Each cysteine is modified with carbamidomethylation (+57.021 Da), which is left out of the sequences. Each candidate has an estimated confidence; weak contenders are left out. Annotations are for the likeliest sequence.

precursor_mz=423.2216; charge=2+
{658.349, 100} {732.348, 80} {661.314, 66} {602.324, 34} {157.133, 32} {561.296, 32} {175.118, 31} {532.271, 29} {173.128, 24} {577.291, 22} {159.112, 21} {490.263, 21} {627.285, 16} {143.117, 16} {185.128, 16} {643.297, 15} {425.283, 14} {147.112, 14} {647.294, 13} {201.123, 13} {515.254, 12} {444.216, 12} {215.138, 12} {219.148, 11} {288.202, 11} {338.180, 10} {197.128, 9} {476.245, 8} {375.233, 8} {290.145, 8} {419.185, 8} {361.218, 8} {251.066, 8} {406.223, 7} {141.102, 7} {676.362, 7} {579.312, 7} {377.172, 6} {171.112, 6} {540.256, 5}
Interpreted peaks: 175.118 y1 +R | 290.145 y2 +D | 419.185 y3 +E | 532.271 y4 +L | 661.314 y5 +E | 732.348 y6 +A | 185.128 b2 +IA | 643.297 y5-H2O | 157.133 a2
Call: IAELEDR, probability 99%
Modified residues: none
Formula: C35H60N10O14
Share of listed intensity explained: 37%
From protein: Cingulin-like protein 1 (CGNL1, Q0VF96)
Residues: 1155-1161
Organism: Homo sapiens
Measured neutral mass: 844.429 Da
Residues the ladder does not order: none

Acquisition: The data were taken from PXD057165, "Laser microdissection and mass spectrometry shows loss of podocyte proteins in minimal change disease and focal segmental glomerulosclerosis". The sample was prepared from Homo sapiens. Sample conditions: material: kidney glomeruli (laser-microdissected, FFPE biopsy); clinical group: control (time zero kidney transplant). Digest: trypsin. Measured on Q Exactive.